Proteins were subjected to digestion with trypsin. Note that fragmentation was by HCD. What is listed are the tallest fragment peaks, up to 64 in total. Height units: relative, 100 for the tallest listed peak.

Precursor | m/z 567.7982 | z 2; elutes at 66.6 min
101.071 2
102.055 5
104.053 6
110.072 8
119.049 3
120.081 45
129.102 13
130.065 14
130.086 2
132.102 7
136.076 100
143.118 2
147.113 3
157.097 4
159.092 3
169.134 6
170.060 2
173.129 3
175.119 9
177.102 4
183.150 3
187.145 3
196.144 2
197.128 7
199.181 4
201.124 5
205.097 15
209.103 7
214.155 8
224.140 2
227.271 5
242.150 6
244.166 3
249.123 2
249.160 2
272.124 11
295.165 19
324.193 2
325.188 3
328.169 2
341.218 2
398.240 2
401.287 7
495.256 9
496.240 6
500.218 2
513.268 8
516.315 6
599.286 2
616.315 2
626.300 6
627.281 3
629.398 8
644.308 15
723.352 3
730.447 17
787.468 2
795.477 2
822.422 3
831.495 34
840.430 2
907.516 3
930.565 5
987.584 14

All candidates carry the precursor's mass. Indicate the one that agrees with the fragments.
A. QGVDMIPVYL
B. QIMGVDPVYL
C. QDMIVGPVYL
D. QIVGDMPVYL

D, peptide QIVGDMPVYL. Ion matches (b and y): 4 for A, 5 for B, 4 for C and 8 for D.

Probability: 99%
Fragment assignments:
Imm-Y	136.08
y2	295.17
b6	644.31
internal VG-CO	129.10
internal VGD	272.12
b5-H2O	495.26
b5	513.27
a2	214.16
y1	132.10
internal PV	197.13
b6-H2O	626.30
Imm-M	104.05
internal PV-CO	169.13
b5-NH3	496.24
b2	242.15
internal VG	157.10
b8-H2O	822.42
b6-NH3	627.28
b7-H2O	723.35
b3-NH3	324.19
a1	101.07
b3	341.22
b4	398.24
b2-H2O	224.14
a6	616.32
b8	840.43
internal MPV	328.17